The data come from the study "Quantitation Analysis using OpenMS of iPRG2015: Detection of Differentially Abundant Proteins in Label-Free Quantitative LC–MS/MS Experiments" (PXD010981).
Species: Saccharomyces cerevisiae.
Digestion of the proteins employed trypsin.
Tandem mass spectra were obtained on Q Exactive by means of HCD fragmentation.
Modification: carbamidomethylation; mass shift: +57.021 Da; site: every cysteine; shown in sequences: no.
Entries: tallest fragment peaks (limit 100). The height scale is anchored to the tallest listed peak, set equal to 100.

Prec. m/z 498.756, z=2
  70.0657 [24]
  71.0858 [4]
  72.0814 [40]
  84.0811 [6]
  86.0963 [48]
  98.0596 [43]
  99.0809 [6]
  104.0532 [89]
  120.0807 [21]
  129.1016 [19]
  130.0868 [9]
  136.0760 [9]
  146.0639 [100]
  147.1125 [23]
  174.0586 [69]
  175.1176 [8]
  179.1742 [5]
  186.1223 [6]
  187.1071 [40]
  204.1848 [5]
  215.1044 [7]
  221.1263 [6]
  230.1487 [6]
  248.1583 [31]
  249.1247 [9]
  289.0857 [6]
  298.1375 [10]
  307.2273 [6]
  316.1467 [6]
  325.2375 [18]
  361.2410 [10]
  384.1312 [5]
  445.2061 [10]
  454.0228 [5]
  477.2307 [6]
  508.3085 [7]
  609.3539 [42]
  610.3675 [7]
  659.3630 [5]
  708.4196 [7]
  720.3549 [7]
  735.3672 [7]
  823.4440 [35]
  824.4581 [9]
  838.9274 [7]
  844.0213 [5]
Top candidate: [+42.0106]-MDVTFLTK [almost certain, 99%]
Mods: acetylation on the N-terminus
Chemical formula: C45H73N9O14S
Share of listed intensity explained: 69%
Protein match: Uncharacterized protein YGL082W (YGL082W, P53155)
Location: 1-8
Species: Saccharomyces cerevisiae
Measured neutral mass: 995.497 Da
Annotated peaks:
72.0814  imm(V)
84.0811  imm(K-NH3)
86.0963  imm(L/I)
104.0532  imm(M)
120.0807  imm(F)
129.1016  y1-H2O
130.0868  y1-NH3
146.0639  a1
147.1125  y1
174.0586  b1
230.1487  y2-H2O
248.1583  y2
289.0857  b2
298.1375  int. DVT-H2O
316.1467  int. DVT
361.2410  y3
508.3085  y4
609.3539  y5
708.4196  y6
823.4440  y7